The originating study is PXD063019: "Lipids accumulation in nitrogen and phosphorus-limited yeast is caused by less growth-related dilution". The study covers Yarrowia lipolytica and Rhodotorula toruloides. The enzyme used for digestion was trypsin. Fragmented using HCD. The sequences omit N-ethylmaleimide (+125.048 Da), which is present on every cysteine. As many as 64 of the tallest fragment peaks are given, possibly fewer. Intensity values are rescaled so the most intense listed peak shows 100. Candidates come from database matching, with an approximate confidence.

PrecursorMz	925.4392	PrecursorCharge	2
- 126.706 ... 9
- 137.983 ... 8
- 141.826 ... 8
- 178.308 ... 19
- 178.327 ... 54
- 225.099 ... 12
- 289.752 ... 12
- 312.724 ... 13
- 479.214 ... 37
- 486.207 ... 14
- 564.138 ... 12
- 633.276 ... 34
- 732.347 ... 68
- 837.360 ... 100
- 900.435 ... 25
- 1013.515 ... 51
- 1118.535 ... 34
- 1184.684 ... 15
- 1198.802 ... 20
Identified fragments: {"225.099": "b2", "479.214": "y4", "486.207": "b4", "633.276": "b5", "732.347": "b6", "837.360": "y8", "900.435": "b8", "1013.515": "b9", "1118.535": "y11"}
Peptide: SHNFFVPAIPSSSPSEF [0.90]
Mods: none | Precursor error: -2.4 ppm | Matched intensity: 69% | Observed mass: 1848.864 Da | Specificity: one end was not made by the enzyme